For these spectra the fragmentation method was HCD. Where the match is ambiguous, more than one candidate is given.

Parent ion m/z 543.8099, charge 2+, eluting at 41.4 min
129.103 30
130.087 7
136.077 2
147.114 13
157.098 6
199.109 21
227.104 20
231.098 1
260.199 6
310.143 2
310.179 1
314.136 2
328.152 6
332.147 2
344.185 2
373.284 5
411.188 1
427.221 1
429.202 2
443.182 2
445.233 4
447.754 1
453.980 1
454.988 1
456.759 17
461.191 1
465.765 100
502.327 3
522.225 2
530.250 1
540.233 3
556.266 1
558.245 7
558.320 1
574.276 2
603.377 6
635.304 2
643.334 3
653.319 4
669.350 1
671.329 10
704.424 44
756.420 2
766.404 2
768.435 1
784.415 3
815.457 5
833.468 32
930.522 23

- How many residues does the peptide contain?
  It contains 10 residues.

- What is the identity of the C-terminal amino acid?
  Lysine (K)

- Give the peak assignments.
  147.114: y1 | 260.199: y2 | 373.284: y3 | 502.327: y4 | 603.377: y5 | 704.424: y6 | 833.468: y7 | 930.522: y8 | 465.765: y8^2 | 157.098: b2 | 130.087: y1-NH3 | 815.457: y7-H2O | 456.759: y8-H2O^2 | 129.103: a2 | 199.109: int PE-CO | 227.104: int PE | 231.098: int ET | 310.143: int PET-H2O | 314.136: int ETT-H2O | 328.152: int PET | 332.147: int ETT | 344.185: int TEL | 427.221: int VPET | 429.202: int PETT | 445.233: int TTEL | 461.191: int ETTE | 558.245: int PETTE | 671.329: int PETTEL

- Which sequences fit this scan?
  #1 GVPETTELLK (0.99)

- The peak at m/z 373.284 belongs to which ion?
  What appears at m/z 373.284 is y3, namely the last 3 residues (LLK), charge 1+.

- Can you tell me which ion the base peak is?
  For m/z 465.765, the assignment is y8^2: the last 8 residues (PETTELLK), charge 2+.